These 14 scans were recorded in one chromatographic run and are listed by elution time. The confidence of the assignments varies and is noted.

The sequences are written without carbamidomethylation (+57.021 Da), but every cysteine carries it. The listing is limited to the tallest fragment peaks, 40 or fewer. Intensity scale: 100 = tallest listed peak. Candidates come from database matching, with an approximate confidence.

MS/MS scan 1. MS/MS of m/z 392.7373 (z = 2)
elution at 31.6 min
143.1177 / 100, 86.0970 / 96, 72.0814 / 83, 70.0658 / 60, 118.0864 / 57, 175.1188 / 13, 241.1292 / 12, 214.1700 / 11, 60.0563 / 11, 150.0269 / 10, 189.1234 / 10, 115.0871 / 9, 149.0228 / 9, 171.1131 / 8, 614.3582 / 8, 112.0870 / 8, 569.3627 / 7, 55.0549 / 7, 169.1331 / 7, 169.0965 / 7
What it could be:
- GLTRPAAV, 85%
Modifications: none | Precursor mass error: -0.3 ppm | Matched intensity: 82% | Residues whose order the peaks leave open: G1-L2, T3-A6
Interpreted peaks:
143.1177	a2
86.0970	imm(L/I)
72.0814	imm(V)
70.0658	imm(P)
118.0864	y1
189.1234	y2
171.1131	b2
614.3582	y6
112.0870	imm(R-NH3)
169.0965	PA internal

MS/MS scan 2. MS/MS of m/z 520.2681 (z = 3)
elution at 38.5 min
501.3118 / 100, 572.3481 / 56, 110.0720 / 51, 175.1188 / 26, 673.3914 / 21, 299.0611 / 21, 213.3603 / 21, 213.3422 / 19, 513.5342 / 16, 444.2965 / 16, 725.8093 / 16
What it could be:
- SSEHSISSATAGGVLR, 90%
Modifications: none | Precursor mass error: +5.0 ppm | Matched intensity: 74% | Residues whose order the peaks leave open: S1-A9, G13-L15
Interpreted peaks:
501.3118	y5
572.3481	y6
110.0720	imm(H)
175.1188	y1
673.3914	y7
444.2965	y4

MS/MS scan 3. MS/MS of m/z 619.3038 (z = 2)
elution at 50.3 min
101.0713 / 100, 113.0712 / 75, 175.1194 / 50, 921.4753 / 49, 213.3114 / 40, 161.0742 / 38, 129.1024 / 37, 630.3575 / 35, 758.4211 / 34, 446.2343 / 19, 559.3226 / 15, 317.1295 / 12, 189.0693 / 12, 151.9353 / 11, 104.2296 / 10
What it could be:
- GMQYQALAAER, 99%
Modifications: none | Precursor mass error: +0.8 ppm | Matched intensity: 68% | Residues whose order the peaks leave open: G1-M2, A8-E10
Interpreted peaks:
101.0713	imm(Q)
175.1194	y1
921.4753	y8
161.0742	a2
630.3575	y6
758.4211	y7
446.2343	y4
559.3226	y5
317.1295	b3
189.0693	b2

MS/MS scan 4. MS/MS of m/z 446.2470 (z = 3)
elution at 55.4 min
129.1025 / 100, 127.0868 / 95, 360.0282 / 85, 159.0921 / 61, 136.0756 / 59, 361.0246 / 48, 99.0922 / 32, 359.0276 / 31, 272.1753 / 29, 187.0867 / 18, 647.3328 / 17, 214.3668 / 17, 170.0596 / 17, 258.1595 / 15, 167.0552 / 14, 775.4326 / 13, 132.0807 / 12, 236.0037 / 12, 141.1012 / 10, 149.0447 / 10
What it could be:
- WWPARLGTPPR, 60%
Interpreted peaks:
159.0921	imm(W)
272.1753	y2

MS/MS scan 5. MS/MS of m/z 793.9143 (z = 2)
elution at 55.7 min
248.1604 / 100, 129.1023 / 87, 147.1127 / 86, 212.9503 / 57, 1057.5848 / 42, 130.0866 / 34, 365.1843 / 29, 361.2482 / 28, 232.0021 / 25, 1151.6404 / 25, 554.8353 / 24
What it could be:
- (pyro)-QAISM(ox)SINRPEITK, 90%
Modifications: cyclisation to pyroglutamate on the N-terminus and oxidation on M5 | Precursor mass error: +0.4 ppm | Matched intensity: 76% | Residues whose order the peaks leave open: Q1-M5, S6-E11
Interpreted peaks:
248.1604	y2
129.1023	y1-H2O
147.1127	y1
1057.5848	y9
130.0866	y1-NH3
365.1843	b4-H2O
361.2482	y3

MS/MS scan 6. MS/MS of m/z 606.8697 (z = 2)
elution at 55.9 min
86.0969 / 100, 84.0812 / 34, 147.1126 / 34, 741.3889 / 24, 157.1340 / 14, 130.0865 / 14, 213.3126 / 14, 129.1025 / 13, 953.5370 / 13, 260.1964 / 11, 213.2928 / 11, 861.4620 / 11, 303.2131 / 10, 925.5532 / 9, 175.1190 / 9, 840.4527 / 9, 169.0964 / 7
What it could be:
- LREVGADVLLK, 90%
Modifications: none | Precursor mass error: +0.9 ppm | Matched intensity: 75% | Residues whose order the peaks leave open: L1-D7
Interpreted peaks:
86.0969	imm(L/I)
84.0812	imm(K-NH3)
147.1126	y1
741.3889	b7
130.0865	y1-NH3
129.1025	y1-H2O
953.5370	b9
260.1964	y2
840.4527	b8

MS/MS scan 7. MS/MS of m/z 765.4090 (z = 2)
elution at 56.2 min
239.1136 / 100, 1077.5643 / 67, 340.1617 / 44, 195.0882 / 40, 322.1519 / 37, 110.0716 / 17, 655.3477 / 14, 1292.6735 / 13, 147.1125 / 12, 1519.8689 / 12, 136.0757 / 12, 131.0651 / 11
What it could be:
- THTLPLPDLTHER, 90%
Modifications: none | Precursor mass error: +2.4 ppm | Matched intensity: 74% | Residues whose order the peaks leave open: T1-H2, P5-D8, L9-R13
Interpreted peaks:
239.1136	b2
1077.5643	y9
340.1617	b3
322.1519	b3-H2O
110.0716	imm(H)
655.3477	y5

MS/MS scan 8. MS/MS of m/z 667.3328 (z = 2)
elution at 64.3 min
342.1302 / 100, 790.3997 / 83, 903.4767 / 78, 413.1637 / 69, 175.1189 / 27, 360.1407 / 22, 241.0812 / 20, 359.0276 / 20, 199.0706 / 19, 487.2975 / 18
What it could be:
- (ac)-TDTALSTDQIAR, 90%
Modifications: acetylation on the N-terminus | Precursor mass error: -0.8 ppm | Matched intensity: 91% | Residues whose order the peaks leave open: T1-T3, S6-D8, Q9-A11
Interpreted peaks:
342.1302	b3-H2O
790.3997	y7
903.4767	y8
413.1637	b4-H2O
175.1189	y1
360.1407	b3
241.0812	b2-H2O
487.2975	y4

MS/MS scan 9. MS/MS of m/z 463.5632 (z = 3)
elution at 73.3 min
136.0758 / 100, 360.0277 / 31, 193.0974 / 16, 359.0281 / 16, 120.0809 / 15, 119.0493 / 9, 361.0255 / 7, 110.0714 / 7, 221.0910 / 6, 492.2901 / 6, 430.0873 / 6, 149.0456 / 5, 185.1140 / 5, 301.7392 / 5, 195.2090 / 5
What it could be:
- YGYGTFAHGFLR, 60%
Interpreted peaks:
136.0758	imm(Y)
193.0974	a2
120.0809	imm(F)
110.0714	imm(H)
221.0910	b2
492.2901	y4

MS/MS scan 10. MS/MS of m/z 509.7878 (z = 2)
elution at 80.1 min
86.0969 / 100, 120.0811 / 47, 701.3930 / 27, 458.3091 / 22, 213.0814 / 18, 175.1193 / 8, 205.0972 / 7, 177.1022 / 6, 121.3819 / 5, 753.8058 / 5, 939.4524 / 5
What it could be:
- FGIGADGILR, 45%
- FGIGADGLLR, 45%
The sequence fits with Ile and with Leu.
Interpreted peaks under the best match:
86.0969	imm(L/I)
120.0811	imm(F)
701.3930	y7
458.3091	y4
175.1193	y1
205.0972	b2
177.1022	a2

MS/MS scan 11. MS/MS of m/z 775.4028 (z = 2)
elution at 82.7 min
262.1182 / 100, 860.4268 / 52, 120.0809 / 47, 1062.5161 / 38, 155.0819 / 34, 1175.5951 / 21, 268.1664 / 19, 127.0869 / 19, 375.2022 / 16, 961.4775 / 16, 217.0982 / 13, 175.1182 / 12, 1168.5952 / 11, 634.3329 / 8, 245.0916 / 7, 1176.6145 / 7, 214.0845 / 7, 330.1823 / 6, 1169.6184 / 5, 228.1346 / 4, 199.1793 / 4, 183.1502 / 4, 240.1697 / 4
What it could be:
- FNILTTPEYGPAAR, 99%
Modifications: none | Precursor mass error: -1.7 ppm | Matched intensity: 83% | Residues whose order the peaks leave open: F1-N2, P7-E8, Y9-A13
Interpreted peaks:
262.1182	b2
860.4268	y8
120.0809	imm(F)
1062.5161	y10
155.0819	GP internal
1175.5951	y11
127.0869	GP-CO internal
375.2022	b3
961.4775	y9
175.1182	y1
634.3329	y6
245.0916	b2-NH3
228.1346	NI internal

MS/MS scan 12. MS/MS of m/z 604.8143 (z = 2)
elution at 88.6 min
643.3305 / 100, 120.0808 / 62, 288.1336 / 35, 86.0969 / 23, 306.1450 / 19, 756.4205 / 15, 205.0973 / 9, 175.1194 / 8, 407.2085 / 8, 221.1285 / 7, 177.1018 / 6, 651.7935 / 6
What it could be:
- FGTFIPQGWR, 99%
Modifications: none | Precursor mass error: +0.2 ppm | Matched intensity: 93% | Residues whose order the peaks leave open: F1-G2, P6-W9
Interpreted peaks:
643.3305	y5
120.0808	imm(F)
288.1336	b3-H2O
86.0969	imm(L/I)
306.1450	b3
756.4205	y6
205.0973	b2
175.1194	y1
177.1018	a2

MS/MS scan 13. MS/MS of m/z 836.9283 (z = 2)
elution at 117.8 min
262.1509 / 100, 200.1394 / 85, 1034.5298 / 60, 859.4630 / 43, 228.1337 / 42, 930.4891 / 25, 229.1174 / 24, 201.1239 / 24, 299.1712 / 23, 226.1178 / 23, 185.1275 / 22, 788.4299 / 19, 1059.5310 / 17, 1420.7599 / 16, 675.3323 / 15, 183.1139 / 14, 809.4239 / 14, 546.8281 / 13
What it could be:
- NLGTDLEAAIQAVDSR, 90%
Modifications: none | Precursor mass error: -0.4 ppm | Matched intensity: 76% | Residues whose order the peaks leave open: N1-L2, G3-L6, Q11-D14, S15-R16
Interpreted peaks:
262.1509	y2
200.1394	a2
859.4630	y8
228.1337	b2
930.4891	y9
229.1174	DL internal
201.1239	DL-CO internal
299.1712	QAV internal
185.1275	AI internal
788.4299	y7
1059.5310	y10
675.3323	y6

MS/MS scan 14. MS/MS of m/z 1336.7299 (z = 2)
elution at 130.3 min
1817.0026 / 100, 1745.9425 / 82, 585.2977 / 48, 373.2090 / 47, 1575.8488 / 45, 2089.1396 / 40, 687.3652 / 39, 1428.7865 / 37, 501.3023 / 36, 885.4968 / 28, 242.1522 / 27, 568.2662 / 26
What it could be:
- SALQNAASIAGLFLTTEVVVADKPEK, 90%
Modifications: none | Precursor mass error: +0.7 ppm | Matched intensity: 88% | Residues whose order the peaks leave open: S1-A6, A7-I9, G11-L12, L14-V18, A21-D22, P24-K26
Interpreted peaks:
1817.0026	y17
1745.9425	y16
585.2977	b6
373.2090	y3
1575.8488	y14
687.3652	y6
1428.7865	y13
501.3023	y4
885.4968	y8
568.2662	b6-NH3

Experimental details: The sample was sourced from Microbacterium sp. LEw-1055. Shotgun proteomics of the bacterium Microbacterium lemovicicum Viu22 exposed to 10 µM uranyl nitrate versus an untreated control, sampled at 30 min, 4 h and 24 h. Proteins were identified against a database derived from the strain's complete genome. The sample: strain: Viu22. Digestion was done with trypsin. Instrument used: Q Exactive HF.